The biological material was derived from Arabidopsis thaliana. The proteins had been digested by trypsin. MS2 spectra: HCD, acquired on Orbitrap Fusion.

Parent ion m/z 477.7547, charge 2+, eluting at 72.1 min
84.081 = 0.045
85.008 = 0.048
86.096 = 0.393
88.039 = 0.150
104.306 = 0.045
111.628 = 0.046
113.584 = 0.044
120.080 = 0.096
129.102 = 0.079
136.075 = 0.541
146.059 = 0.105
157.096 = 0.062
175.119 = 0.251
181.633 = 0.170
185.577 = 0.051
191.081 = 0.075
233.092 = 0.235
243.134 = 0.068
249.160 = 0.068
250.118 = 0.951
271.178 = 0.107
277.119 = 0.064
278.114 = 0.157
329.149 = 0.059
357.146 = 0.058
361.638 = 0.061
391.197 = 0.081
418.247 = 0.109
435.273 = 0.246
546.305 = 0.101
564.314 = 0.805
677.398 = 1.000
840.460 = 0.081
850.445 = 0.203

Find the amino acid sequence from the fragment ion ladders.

For precursor m/z 477.7547 and charge 2+: neutral mass 953.495 Da.

The y series is read from the C-terminus and starts from water plus a proton (19.018):
y1 175.119: +156.101 = R
y3 435.273: +260.154 = a gap (could be F + L/I, in either order)
y4 564.314: +129.041 = E
y5 677.398: +113.084 = L/I
y6 840.460: +163.062 = Y
Subtract the last y ion from the whole peptide (MH+): 114.04 = N

b ladder (N-terminus first), start = proton (1.007):
b2 278.114: +277.107 = a gap (could be N + Y, in either order)
b3 391.197: +113.083 = L/I

The steps fix NYLE{260.154}R, where a mass stands for residues that they leave open. Leu and Ile weigh the same, so both are written L.

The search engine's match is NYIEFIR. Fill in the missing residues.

260.154 = FI (calculated 260.152)
Whole peptide: calculated 953.497 Da, measured 953.495.

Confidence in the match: 99%
Assignments: 175.119 y1 | 435.273 y3 | 564.314 y4 | 677.398 y5 | 840.460 y6 | 278.114 b2 | 391.197 b3 | 271.178 y2-NH3 | 418.247 y3-NH3 | 546.305 y4-H2O | 250.118 a2 | 243.134 internal IE | 277.119 internal EF | 86.096 L/I immonium | 120.080 F immonium | 136.075 Y immonium